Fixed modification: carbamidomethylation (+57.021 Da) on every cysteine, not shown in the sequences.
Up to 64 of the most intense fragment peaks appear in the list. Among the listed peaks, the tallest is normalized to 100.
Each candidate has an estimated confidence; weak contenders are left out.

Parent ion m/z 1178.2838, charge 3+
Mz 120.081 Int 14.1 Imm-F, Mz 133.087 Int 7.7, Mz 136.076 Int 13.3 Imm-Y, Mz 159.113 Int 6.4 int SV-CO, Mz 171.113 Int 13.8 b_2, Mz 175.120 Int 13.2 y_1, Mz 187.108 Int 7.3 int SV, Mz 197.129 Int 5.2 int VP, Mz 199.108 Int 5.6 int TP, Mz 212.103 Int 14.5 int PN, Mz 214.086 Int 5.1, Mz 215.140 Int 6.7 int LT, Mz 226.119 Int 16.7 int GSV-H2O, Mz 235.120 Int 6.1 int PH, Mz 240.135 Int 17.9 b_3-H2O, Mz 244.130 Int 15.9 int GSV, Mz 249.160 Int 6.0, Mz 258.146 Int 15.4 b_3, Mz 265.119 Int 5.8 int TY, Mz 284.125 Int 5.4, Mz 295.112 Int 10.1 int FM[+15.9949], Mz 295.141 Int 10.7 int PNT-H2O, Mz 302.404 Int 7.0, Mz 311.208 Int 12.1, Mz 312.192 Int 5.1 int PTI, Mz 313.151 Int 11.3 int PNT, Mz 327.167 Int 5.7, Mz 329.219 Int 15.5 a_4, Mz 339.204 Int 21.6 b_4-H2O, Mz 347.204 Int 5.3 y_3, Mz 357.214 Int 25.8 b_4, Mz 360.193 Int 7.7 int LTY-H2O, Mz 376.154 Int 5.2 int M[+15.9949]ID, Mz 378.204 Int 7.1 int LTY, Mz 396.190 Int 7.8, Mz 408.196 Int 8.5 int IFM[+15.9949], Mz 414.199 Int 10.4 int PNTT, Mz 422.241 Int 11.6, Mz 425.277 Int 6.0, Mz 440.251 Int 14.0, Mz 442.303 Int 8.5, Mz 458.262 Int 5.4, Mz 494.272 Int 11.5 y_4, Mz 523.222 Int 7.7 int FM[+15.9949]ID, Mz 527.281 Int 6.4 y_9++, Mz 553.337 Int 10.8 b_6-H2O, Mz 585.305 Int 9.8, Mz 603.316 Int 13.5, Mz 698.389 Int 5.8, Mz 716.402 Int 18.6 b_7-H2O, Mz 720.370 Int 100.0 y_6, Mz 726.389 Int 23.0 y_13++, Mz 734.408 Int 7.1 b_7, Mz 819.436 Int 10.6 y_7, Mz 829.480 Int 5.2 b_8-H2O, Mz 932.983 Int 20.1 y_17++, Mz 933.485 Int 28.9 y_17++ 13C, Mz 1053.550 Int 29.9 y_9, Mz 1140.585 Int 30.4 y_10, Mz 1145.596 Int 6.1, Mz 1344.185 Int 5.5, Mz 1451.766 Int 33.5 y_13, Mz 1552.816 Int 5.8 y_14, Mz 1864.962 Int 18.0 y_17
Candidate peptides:
#1 IGSVLTYIFM[+15.9949]IDVSLPNTTPTISPHVPEFTAR (confidence 90%)
Mods: oxidation on M10; Calculated monoisotopic mass: 3531.8323 Da; Share of listed intensity explained: 83%; Bonds covered: 14 of 31; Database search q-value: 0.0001

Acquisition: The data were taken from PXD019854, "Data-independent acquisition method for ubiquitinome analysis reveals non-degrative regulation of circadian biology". The sample comes from Homo sapiens. The sample: strain: U2OS; material: cells; treatment: MG132 (proteasome inhibitor); dose: 10 µM; time: 4 h; medium: DMEM with 10% fetal bovine serum; extract: diGly (K-ε-GG) antibody enrichment; fraction: pool P1. Enzyme: trypsin. Precursors were fragmented using HCD; instrument: Q Exactive.